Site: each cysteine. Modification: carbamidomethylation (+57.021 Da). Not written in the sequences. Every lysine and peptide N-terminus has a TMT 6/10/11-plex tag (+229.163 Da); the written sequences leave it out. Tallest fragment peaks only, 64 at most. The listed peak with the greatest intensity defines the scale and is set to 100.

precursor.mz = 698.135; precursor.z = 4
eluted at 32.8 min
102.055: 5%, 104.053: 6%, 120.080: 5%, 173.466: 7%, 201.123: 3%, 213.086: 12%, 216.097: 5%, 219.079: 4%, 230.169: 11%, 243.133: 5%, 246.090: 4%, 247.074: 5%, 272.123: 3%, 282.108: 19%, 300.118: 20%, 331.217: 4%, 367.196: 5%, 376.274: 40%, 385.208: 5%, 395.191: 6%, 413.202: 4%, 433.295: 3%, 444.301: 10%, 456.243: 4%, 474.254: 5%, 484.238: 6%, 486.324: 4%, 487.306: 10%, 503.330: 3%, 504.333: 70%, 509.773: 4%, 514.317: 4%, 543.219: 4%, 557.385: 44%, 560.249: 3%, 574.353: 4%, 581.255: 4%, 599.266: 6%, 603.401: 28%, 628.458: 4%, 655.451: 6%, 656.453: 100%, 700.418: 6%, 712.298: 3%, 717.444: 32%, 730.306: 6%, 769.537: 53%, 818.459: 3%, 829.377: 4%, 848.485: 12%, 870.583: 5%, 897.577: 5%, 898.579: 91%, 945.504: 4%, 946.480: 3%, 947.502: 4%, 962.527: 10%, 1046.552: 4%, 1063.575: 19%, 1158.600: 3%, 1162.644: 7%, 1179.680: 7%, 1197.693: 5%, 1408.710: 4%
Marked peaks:
mz,ion
376.274,y1 +K
504.333,y2 +Q
603.401,y3 +V
717.444,y4 +N
848.485,y5 +M
962.527,y6 +N
1063.575,y7 +T
1162.644,y8 +V
1408.710,y10 +N(+0.98)M
946.480,y15(2+)
331.217,b1 +T
444.301,b2 +I
557.385,b3 +L
656.453,b4 +V
769.537,b5 +I
898.579,b6 +E
1197.693,b9 +PDS
486.324,y2-H2O
487.306,y2-NH3
700.418,y4-NH3
945.504,y6-NH3
1046.552,y7-NH3
1179.680,b9-H2O
628.458,a4
870.583,a6
201.123,int(SL)
213.086,int(PD)
216.097,int(TN)
219.079,int(N(+0.98)M-CO)
243.133,int(IE)
246.090,int(NM)
247.074,int(N(+0.98)M)
282.108,int(PDS-H2O)
300.118,int(PDS)
413.202,int(PDSL)
484.238,int(PDSLA)
599.266,int(PDSLAN(+0.98))
102.055,imm E
104.053,imm M
230.169,cleaved tag
Candidates, best first: {"TILVIEPDSLAN(+0.98)MVTNMNVQK": "high, 95%"}
PTMs: deamidation on N12
Theoretical neutral mass: 2788.5120 Da
Share of listed intensity explained: 87%
Bond coverage: 16 of 20
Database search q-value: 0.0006
Precursor neutral mass: 2788.511 Da
Stretches of unproven order: P7-S9, L10-A11, N12-M13

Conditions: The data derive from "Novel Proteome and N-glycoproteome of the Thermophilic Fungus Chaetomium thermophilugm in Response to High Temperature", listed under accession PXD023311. The sample was obtained from Thermochaetoides thermophila. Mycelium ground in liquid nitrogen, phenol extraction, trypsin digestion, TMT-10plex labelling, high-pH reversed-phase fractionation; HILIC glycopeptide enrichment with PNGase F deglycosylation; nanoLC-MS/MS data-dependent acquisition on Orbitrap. Enzymatic digestion was performed using trypsin. Precursors were fragmented using HCD; instrument: Q Exactive Plus.